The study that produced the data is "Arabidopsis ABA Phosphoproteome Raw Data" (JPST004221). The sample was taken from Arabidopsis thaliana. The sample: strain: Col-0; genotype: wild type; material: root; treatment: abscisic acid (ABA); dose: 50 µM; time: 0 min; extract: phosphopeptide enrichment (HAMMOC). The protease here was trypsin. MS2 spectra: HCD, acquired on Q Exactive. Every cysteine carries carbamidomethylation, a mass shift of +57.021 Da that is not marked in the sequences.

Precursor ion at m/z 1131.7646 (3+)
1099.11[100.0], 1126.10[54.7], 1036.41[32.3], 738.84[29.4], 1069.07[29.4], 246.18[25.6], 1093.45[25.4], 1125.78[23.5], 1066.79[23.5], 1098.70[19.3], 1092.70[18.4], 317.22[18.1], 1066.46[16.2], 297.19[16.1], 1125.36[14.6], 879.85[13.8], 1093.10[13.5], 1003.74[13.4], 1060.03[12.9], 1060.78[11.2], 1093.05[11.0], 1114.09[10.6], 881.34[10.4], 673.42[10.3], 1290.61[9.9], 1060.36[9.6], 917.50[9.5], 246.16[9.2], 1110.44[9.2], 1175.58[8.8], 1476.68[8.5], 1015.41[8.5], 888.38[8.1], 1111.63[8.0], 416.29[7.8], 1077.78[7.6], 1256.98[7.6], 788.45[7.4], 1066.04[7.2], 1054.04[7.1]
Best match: ST[Phospho]PAKNSDSEEM[Oxidation]FDS[Phospho]DGEDEEEDKEVAVK
Reliability: about even, 55%
Lower-ranked matches: S[Phospho]TPAKNSDSEEM[Oxidation]FDS[Phospho]DGEDEEEDKEVAVK, less likely, 20%; STPAKNS[Phospho]DSEEM[Oxidation]FDS[Phospho]DGEDEEEDKEVAVK, less likely, 10%
Fragment assignments (best match):
1099.11  parent-98^3
738.84  y13^2
246.18  y2
317.22  y3
297.19  PAK internal
879.85  y15^2
881.34  b8
673.42  y6
1290.61  y11
917.50  y8
1175.58  y10
1476.68  y13
888.38  y16-98^2
416.29  y4
1256.98  y21^2
788.45  y7